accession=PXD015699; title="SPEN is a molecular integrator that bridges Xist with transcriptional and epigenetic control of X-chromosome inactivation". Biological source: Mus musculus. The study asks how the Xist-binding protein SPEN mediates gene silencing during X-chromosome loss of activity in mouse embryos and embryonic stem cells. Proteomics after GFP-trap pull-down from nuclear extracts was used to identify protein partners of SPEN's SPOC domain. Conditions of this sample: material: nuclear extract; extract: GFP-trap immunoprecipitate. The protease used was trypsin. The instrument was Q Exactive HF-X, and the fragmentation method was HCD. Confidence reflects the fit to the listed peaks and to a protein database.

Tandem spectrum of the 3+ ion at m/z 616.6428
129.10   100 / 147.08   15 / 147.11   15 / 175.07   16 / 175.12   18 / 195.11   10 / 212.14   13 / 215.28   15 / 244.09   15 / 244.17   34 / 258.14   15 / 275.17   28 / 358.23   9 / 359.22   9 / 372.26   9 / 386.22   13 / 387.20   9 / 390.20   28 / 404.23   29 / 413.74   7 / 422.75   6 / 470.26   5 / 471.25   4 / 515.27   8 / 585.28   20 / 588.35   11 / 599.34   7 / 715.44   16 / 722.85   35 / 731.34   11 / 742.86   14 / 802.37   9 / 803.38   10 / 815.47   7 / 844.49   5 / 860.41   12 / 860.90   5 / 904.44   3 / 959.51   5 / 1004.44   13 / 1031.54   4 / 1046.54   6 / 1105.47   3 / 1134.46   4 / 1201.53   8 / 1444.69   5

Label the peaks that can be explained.
129.10: y1-H2O; 722.85: y14++; 244.17: y2; 404.23: b3; 715.44: y7; 147.11: y1; 1004.44: b9; 386.22: b3-H2O; 860.41: y16++; 802.37: b7; 358.23: y7++; 372.26: y3; 387.20: b3-NH3; 515.27: y10-NH3++; 413.74: y8-H2O++; 422.75: y8++; 1046.54: y10; 959.51: y9; 844.49: y8; 1444.69: y14; 471.25: y9-H2O++

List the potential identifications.
KFQPDGESDESGAKKPK (confident)

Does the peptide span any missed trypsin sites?
The missed-cleavage count is 2, with no cut after K1 and K14.

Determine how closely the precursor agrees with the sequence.
The mass error is +0.3 ppm, as the calculated m/z is 616.6426.

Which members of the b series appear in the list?
b3, b7 and b9.